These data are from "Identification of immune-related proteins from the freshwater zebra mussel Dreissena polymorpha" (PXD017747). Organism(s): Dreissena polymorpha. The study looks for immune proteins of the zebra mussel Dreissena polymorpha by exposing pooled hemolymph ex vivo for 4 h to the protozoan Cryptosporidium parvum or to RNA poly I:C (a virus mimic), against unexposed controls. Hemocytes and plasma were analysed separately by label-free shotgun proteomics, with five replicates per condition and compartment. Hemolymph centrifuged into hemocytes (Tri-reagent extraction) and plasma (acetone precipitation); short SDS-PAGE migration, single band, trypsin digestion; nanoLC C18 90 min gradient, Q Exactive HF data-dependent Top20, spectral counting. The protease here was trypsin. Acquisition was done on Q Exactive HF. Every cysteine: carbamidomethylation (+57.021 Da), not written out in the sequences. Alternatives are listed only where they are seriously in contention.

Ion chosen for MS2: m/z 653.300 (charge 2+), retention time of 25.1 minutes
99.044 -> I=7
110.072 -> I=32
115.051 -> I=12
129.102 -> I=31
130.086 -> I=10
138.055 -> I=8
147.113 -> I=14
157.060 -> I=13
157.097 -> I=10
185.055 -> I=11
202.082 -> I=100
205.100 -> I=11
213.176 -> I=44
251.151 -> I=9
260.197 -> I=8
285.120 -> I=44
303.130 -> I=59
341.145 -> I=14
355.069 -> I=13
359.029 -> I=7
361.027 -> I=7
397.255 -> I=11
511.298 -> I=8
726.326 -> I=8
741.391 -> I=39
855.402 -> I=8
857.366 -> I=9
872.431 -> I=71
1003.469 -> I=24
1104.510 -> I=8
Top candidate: SNTMMTENHLK (very strong)
Mods: none
Elemental formula: C52H88N16O19S2
Theoretical neutral mass: 1304.5853 Da
Source protein: VWFD domain-containing protein (DPMN_056666, A0A9D4HTT9)
Protein positions: 220-230
Observed mass: 1304.585 Da
Residues the ladder does not order: S1-N2, T6-E7
Explained peaks:
b2: 202.082
y7: 872.431
b3: 303.130
b3-H2O: 285.120
y6: 741.391
H immonium: 110.072
y1-H2O: 129.102
y8: 1003.469
y1: 147.113
y3: 397.255
b2-NH3: 185.055
y1-NH3: 130.086
int. HL: 251.151
y4: 511.298
y9: 1104.510
y2: 260.197
y7-NH3: 855.402